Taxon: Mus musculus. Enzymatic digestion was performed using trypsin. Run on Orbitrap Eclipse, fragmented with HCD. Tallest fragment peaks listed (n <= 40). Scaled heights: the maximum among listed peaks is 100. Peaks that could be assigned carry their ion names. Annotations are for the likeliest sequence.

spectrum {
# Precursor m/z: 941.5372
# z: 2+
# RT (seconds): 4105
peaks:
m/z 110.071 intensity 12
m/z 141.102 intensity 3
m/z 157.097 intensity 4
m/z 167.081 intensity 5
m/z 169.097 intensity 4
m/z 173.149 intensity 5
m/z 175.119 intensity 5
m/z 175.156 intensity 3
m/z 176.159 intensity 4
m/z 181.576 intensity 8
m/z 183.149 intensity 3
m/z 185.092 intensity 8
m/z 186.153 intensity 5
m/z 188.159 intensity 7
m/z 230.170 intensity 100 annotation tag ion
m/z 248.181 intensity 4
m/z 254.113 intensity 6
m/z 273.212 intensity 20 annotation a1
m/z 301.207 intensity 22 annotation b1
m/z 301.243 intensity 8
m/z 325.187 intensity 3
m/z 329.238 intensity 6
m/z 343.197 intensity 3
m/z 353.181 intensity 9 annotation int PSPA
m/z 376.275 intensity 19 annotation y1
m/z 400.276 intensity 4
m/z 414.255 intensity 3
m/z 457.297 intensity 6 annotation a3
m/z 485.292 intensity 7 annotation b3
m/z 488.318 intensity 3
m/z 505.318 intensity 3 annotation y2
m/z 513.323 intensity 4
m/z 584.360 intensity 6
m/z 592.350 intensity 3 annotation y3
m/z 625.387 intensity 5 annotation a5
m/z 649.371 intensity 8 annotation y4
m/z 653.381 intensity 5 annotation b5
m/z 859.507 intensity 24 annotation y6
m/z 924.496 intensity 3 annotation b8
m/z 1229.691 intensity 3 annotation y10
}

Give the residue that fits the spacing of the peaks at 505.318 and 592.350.
Spacing 87.032 -> serine (S), residue mass 87.032.

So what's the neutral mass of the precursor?
The expression (m/z − 1.00728) × 2 evaluates to 1881.060 Da.

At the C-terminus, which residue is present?
Lysine (K)

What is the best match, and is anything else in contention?
1) (tmt)-APSPAPSSVPLGSEK(tmt) - 0.99

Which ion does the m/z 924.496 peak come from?
The peak at m/z 924.496 comes from b8, that is, the first 8 residues (APSPAPSS), charge 1+.

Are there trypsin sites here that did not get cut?
Missed cleavages: none.